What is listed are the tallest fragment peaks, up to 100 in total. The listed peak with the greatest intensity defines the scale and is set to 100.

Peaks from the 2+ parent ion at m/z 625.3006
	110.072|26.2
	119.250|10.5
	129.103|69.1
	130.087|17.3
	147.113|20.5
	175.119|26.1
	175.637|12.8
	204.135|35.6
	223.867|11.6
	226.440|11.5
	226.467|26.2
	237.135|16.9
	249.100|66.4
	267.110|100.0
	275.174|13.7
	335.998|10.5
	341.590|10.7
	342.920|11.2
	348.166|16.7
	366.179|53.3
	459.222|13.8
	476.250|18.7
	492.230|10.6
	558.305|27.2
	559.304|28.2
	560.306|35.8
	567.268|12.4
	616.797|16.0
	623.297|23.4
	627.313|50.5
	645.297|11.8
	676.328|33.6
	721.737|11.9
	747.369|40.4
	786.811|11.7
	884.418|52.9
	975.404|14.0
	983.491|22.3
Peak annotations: y1+ (147.113), y2+ (204.135), y3+ (275.174), y5+ (476.250), y7+ (676.328), y8+ (747.369), y9+ (884.418), y10+ (983.491), b2+ (267.110), b3+ (366.179), y1-H2O+ (129.103), y1-NH3+ (130.087), y5-NH3+ (459.222), b2-H2O+ (249.100), b3-H2O+ (348.166), precursor-NH3++ (616.797), internal HV (237.135), Imm-H (110.072)
Top candidate: EHVHAAESNAGK (99%)
Monoisotopic mass: 1248.5847 Da | Precursor error: +1.5 ppm | Intensity explained: 63% | Order not fixed by the main ion series: E1-H2, A6-E7, S8-N9

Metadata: Digest: trypsin. Frag. method: HCD.